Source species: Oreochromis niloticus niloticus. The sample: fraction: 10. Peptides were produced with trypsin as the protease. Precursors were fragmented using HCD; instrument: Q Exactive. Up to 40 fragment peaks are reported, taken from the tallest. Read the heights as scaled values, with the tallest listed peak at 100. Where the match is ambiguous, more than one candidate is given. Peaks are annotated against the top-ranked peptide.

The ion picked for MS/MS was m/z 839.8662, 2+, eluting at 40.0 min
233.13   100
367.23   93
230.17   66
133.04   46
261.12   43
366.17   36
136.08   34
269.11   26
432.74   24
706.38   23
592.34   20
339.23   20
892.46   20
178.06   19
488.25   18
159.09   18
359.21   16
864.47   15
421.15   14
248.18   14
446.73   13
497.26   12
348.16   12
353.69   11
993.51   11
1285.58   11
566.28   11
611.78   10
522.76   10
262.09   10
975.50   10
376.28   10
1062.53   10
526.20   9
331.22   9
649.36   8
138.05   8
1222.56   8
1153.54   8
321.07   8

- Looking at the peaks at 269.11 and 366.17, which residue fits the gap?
  The interval measures 97.06 and matches proline (P), residue mass 97.05.

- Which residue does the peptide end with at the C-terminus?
  It is serine (S).

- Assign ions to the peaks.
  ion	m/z
y2+	269.11
y3+	366.17
y4+	526.20
b1+	367.23
b3+	592.34
b4+	649.36
b5+	706.38
b6+	892.46
b6++	446.73
b7+	993.51
b7++	497.26
b8+	1153.54
y3-H2O+	348.16
b7-H2O+	975.50
b7-H2O++	488.25
a1+	339.23
a6+	864.47
internal PY-CO	233.13
internal PY	261.12
internal TC[Carbamidomethyl]	262.09
internal C[Carbamidomethyl]C[Carbamidomethyl]	321.07
internal C[Carbamidomethyl]PY	421.15
imm(C(cam))	133.04
imm(Y)	136.08
imm(W)	159.09
tag ion	230.17

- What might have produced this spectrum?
  [TMT6plex]-HPQGGWTC[Carbamidomethyl]C[Carbamidomethyl]PYS
Conf.: 0.99
Could also be: none

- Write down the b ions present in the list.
  b1, b3, b4, b5, b6, b7 and b8.